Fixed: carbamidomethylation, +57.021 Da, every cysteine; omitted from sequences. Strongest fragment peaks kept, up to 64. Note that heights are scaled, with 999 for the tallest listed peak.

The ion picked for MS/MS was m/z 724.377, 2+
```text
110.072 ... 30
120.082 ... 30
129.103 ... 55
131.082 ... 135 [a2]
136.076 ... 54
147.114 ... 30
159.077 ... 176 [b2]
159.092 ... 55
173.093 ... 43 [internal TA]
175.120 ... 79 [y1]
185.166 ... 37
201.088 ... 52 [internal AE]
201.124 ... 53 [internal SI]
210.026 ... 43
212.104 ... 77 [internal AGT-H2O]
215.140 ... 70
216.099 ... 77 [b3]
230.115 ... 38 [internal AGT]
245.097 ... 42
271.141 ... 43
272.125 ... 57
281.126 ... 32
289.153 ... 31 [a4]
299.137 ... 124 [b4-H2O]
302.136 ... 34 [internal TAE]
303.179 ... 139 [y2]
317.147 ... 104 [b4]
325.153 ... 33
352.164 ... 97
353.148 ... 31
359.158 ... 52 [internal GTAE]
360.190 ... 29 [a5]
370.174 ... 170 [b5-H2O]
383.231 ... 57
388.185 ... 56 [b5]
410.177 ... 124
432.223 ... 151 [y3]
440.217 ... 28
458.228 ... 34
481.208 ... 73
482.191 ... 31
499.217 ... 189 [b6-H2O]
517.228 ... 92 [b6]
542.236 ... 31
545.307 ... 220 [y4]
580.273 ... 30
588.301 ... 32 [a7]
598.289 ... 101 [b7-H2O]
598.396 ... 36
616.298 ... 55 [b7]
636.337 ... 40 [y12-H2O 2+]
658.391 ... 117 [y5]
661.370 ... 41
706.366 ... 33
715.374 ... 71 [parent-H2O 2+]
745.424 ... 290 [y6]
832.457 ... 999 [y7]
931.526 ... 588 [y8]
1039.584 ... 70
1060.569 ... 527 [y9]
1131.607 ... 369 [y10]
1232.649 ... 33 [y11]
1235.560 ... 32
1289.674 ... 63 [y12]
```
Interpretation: SAGTAEVSSILEQR (0.99)
PTMs: none; Elemental formula: C59H102N18O24; Explained intensity: 80%; Backbone bonds with an ion: 12 of 13; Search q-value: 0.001; Measured neutral mass: 1446.739 Da; Termini: one end was not made by the enzyme; Stretches of unproven order: S1-A2

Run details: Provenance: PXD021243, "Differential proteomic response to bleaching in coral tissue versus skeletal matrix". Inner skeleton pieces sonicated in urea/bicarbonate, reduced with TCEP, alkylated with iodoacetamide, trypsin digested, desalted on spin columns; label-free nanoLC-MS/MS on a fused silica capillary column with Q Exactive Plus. Sample details: organism: Montipora capitata; material: skeletal matrix; treatment: non-bleached. Protein digestion was performed with trypsin. Fragmentation: HCD.